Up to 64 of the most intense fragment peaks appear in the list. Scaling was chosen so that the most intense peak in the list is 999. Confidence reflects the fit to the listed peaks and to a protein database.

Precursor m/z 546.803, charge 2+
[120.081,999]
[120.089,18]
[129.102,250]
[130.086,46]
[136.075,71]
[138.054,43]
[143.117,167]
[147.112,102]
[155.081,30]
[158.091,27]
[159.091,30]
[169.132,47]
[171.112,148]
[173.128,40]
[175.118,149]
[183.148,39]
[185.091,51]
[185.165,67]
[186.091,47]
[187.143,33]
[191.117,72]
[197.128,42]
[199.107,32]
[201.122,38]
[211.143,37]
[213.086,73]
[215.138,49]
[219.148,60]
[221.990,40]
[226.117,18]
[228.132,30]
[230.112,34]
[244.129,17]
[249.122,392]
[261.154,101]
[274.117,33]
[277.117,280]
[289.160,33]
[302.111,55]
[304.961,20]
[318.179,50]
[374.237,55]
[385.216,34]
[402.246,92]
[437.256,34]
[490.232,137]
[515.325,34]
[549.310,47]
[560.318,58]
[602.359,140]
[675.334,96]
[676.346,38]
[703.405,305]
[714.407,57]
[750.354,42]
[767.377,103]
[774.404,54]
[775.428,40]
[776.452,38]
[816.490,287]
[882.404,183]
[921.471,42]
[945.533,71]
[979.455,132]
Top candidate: FEITSLNLR, very strong
Formula: C49H81N13O15; Explained intensity: 50%; Source protein: Nesprin-2 (Syne2, Q6ZWQ0); Neutral mass: 1091.591 Da; Stretches of unproven order: N7-L8
Fragment assignments:
- immonium F, 120.081
- y1-NH3, 158.091
- int SL-CO, 173.128
- y1, 175.118
- int IT-CO, 187.143
- int IT-H2O, 197.128
- int SL, 201.122
- int IT, 215.138
- int LN, 228.132
- a2, 249.122
- b2, 277.117
- y3-NH3, 385.216
- y3, 402.246
- y4, 515.325
- y5, 602.359
- y6, 703.405
- y7, 816.490
- y8, 945.533

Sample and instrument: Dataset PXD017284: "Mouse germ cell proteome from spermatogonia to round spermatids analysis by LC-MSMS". The biological material was derived from Mus musculus. Experimental condition: material: male germ cells; fraction: fraction 4. Proteins were subjected to digestion with trypsin. Fragment spectra were generated by HCD and measured on Q Exactive HF.